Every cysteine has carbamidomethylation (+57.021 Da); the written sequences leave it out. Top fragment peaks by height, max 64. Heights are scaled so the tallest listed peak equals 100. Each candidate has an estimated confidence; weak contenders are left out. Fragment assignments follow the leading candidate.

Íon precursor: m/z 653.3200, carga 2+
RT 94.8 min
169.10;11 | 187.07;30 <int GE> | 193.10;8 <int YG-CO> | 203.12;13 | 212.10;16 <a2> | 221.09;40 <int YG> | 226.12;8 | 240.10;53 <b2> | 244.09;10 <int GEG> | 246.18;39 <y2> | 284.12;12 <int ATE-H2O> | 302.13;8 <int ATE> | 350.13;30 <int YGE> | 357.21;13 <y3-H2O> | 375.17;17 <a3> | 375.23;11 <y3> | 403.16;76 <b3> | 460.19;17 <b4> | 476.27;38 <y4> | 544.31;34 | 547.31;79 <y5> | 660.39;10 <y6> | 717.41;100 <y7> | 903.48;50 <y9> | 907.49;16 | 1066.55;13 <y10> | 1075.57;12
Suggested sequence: (-17.03)-QQYGEGIATEVK (almost certain, 99%)
Modifications: cyclisation to pyroglutamate on the N-terminus
Explained intensity: 88%
Species: Pseudomonas aeruginosa
Precursor neutral mass: 1304.625 Da

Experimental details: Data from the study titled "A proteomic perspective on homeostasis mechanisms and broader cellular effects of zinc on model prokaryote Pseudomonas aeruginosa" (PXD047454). Taxonomy: Pseudomonas aeruginosa PAO1. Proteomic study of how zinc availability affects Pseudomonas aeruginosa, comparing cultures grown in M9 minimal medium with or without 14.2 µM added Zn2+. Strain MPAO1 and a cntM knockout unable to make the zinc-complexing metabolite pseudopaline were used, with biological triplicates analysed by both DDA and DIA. Experimental condition: material: cells; medium: M9 minimal medium; time: 16 h (mid-log phase). The protease used was trypsin. Instrument used: Q Exactive.